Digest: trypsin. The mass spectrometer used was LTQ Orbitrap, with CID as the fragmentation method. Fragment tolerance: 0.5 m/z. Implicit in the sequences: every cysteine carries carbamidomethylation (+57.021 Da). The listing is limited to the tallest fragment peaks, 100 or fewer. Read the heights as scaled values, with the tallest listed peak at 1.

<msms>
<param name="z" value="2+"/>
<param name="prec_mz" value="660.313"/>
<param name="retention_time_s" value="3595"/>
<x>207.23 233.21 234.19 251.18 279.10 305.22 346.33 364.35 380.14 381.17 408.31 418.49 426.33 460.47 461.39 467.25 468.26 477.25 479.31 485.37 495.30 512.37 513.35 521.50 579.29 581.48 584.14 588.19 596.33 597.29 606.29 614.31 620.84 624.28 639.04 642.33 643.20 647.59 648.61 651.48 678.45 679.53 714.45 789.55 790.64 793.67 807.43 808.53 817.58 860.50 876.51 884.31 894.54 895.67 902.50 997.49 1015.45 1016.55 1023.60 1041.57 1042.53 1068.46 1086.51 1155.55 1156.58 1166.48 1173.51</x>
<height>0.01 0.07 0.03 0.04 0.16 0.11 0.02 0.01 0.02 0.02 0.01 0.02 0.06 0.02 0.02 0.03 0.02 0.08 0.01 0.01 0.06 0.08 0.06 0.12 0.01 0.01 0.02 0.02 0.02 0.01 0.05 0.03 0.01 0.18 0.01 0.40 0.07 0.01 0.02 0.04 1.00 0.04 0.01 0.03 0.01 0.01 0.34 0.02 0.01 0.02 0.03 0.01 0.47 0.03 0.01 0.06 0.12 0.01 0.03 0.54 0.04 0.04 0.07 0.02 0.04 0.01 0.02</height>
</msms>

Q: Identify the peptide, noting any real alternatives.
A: YDFSEPYIASK 0.99

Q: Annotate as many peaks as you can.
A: y6 (678.45); y9 (1041.57); y8 (894.54); b5 (642.33); y7 (807.43); b5-H2O (624.28); b2 (279.10); b8 (1015.45); y9++ (521.50); y3 (305.22); b5 M+1 (643.20); b9 (1086.51); b3 (426.33); b4-H2O (495.30); b8-H2O (997.49); y9 M+1 (1042.53); b9-H2O (1068.46); y6 M+1 (679.53); y10 (1156.58); parent-H2O++ (651.48); a2 (251.18); y2 (234.19); a5 (614.31); y7-H2O (789.55); y8-H2O (876.51); y8 M+1 (895.67); y9-H2O (1023.60); y7 M+1 (808.53); b10-H2O (1155.55); b8 M+1 (1016.55); y7-H2O M+1 (790.64)